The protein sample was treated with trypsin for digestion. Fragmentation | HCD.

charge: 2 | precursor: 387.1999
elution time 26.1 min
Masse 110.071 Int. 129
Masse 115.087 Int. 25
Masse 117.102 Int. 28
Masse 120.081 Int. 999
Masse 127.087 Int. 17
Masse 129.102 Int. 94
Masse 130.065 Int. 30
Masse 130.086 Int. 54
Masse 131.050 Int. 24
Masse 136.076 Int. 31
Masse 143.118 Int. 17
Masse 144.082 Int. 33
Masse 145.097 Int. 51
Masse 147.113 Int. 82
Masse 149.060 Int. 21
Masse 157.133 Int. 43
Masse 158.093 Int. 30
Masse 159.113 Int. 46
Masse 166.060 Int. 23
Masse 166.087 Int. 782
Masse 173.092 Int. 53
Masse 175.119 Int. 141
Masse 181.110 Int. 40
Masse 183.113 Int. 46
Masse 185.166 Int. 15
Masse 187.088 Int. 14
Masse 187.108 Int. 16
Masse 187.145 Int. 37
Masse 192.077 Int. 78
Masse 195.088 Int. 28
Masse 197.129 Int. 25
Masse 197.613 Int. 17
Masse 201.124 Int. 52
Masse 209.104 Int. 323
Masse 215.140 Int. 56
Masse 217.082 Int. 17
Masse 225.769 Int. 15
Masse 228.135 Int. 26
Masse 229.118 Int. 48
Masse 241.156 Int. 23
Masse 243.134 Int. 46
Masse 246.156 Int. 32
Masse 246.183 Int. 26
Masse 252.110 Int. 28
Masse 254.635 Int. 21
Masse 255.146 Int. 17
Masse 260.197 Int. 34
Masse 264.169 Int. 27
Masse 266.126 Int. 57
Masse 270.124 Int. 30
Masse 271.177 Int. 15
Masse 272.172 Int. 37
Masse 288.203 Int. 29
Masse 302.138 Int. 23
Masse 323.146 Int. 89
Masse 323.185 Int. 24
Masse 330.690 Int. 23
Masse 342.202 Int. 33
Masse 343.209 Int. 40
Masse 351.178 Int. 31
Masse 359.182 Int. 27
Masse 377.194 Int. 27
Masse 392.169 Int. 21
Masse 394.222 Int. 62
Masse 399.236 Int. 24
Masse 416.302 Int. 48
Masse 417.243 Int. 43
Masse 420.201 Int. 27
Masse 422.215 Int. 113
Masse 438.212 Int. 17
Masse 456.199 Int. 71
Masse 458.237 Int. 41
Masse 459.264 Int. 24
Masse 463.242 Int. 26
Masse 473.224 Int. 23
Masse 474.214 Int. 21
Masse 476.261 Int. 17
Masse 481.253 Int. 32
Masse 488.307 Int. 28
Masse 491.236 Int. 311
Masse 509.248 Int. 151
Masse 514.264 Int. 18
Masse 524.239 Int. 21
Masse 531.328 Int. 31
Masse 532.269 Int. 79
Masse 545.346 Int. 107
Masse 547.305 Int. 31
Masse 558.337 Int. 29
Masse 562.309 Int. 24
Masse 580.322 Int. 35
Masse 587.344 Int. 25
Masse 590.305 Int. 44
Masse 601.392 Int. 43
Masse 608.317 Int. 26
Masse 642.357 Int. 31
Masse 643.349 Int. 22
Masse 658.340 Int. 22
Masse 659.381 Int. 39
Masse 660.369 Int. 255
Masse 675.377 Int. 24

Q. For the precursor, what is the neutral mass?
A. 772.385 Da = 2 × (m/z − 1.00728).

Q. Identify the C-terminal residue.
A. Phenylalanine (F).

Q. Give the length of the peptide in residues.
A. 8 amino acid residues.

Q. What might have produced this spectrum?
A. AHGGVSVF
Assignment confidence: 98%

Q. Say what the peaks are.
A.
  110.071 imm. H
  120.081 imm. F
  159.113 internal VS-CO
  166.087 y_1
  181.110 a_2
  187.108 internal VS
  195.088 internal HG
  209.104 b_2
  252.110 internal HGG
  266.126 b_3
  323.146 b_4
  351.178 internal HGGV
  394.222 a_5
  422.215 b_5
  481.253 a_6
  491.236 b_6-H2O
  509.248 b_6
  580.322 a_7
  590.305 b_7-H2O
  608.317 b_7

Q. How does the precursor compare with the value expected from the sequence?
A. m/z (calc) = 387.2007; error = -2.0 ppm.

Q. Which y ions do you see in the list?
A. y1.

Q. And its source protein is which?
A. ATP synthase subunit beta, chloroplastic (atpB, P20858), residues 192 to 199 (not unique: other genes encoding it, 10).